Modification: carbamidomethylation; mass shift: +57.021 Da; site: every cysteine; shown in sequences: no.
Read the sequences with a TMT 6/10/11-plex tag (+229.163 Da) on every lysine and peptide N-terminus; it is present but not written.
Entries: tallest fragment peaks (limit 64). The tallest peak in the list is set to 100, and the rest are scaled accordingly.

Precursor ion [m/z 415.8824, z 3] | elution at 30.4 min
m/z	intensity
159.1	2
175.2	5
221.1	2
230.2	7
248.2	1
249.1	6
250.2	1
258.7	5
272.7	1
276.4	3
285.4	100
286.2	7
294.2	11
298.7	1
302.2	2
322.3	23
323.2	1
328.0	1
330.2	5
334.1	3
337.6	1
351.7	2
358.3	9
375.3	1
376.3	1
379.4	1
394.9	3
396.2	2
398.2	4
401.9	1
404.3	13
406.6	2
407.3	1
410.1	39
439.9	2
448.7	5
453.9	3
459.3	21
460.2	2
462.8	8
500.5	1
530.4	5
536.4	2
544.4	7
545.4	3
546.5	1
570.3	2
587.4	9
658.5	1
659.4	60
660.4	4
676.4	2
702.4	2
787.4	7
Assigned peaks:
y1: 175.2
y2: 322.3
y3: 459.3
y3 2+: 230.2
y4: 587.4
y4 2+: 294.2
y5: 702.4
y5 2+: 351.7
b1: 358.3
b2: 544.4
b3: 659.4
b4: 787.4
b5 2+: 462.8
b6 2+: 536.4
y4-NH3: 570.3
parent-H2O 3+: 410.1
y3 isotope: 460.2
b2 isotope: 545.4
b3 isotope: 660.4
ID: QWDQHFR 0.99
Formula: C54[13C]4H81N16[15N]O14
Calculated monoisotopic mass: 1244.6253 Da
Precursor mass error: +0.0 ppm
Bond coverage: 6 of 6
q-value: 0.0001
Protein: TNFAIP3-interacting protein 1 (TNIP1, Q15025)

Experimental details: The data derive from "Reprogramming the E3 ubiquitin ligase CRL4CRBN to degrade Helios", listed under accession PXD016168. The sample is from Homo sapiens. Sample details: run type: fraction series; strain: Jurkat; material: cells; health: T-cell acute lymphoblastic leukemia cell line; time: 4 hours; tmt channels: vehicle (DMSO) x3, ALV1 1 µM, ALV2 1 µM; fraction: 12. Digestion: trypsin. Fragmentation was carried out by CID, with Orbitrap Fusion Lumos as the instrument. Fragment tolerance: 0.5 m/z.